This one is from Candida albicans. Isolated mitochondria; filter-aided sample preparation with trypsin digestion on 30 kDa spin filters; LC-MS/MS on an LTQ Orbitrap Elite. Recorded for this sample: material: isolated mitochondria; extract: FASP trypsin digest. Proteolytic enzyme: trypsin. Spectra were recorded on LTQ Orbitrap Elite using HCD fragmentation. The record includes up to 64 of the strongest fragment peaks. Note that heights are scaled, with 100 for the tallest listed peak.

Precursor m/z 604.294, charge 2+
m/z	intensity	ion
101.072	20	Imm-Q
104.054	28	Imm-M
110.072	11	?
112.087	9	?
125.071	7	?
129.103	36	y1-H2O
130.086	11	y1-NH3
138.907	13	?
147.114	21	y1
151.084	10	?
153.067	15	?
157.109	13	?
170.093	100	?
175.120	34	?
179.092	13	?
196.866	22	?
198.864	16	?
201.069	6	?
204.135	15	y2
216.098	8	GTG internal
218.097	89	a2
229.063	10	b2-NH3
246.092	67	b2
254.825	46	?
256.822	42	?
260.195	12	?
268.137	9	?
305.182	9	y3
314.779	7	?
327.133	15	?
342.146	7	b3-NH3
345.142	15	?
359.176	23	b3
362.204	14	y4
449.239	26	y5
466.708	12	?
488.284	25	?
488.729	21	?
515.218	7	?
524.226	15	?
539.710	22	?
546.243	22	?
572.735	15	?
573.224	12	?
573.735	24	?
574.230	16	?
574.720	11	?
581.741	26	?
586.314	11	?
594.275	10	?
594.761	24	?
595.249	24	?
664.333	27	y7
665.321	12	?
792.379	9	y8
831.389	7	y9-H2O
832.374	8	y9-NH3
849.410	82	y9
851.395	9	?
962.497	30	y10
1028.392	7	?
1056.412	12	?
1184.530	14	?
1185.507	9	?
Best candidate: NMIGQSQSGTGK
Confidence in the match: 0.99
Could also be: none in contention
Calculated monoisotopic mass: 1206.5663 Da
Explained intensity: 41%
Bond coverage: 9 of 11
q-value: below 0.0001
Source protein: ATP-dependent RNA helicase DBP5 (DBP5, Q5AJD0)
Protein's organism: Candida albicans
Observed mass: 1206.573 Da
Order not shown by the fragments: N1-M2, S6-Q7